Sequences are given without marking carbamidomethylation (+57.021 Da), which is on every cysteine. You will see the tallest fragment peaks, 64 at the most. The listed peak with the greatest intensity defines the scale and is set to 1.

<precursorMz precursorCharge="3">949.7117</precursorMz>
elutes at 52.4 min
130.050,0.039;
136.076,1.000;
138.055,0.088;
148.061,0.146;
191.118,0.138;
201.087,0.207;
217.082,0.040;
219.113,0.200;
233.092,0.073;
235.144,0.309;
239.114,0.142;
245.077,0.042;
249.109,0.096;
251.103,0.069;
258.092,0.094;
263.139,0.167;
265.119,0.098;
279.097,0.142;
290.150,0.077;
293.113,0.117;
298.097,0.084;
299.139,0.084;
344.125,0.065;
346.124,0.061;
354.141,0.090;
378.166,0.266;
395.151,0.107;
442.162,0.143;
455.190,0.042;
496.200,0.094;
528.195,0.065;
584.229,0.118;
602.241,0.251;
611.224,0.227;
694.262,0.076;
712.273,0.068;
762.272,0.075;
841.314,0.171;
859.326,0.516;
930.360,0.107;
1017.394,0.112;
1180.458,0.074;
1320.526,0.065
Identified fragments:
148.06	y1 +E
249.11	y2 +T
602.24	y5 +HTD
762.27	y6 +C
859.33	y7 +P
930.36	y8 +A
1017.39	y9 +S
1180.46	y10 +Y
263.14	b2 +VY
378.17	b3 +D
1320.53	b11
130.05	y1-18
346.12	y3-18
584.23	y5-18
841.31	y7-18
235.14	a2
191.12	internal-AF-28
201.09	internal-EA
217.08	internal-TD
219.11	internal-AF
233.09	internal-YS-18
239.11	internal-HT
245.08	internal-DE
251.10	internal-YS
258.09	internal-PC
265.12	internal-YE-28
279.10	internal-YD
290.15	internal-AAF
293.11	internal-YE
298.10	internal-CH
354.14	internal-HTD
395.15	internal-PCH
442.16	internal-YDY
455.19	internal-HTDT
496.20	internal-PCHT
611.22	internal-PCHTD
712.27	internal-PCHTDT
136.08	imm(Y)
Best candidate: VYDYYETDEAAFAEYSAPCHTDTE
Posterior probability: 90%
Other possibilities: none
Theoretical neutral mass: 2846.1178 Da
Bond coverage: 11 of 23
Neutral mass: 2846.113 Da
Residues the ladder does not order: V1-Y2, Y4-A11, F12-E14, H20-D22

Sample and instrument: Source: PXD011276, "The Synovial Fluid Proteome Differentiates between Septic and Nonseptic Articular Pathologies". Sample: Equus caballus. The sample: material: synovial fluid; health: osteochondrosis; extract: ProteoMiner low-abundance protein enrichment, on-bead tryptic digest. Proteins were cut into peptides with trypsin. Run on Q Exactive.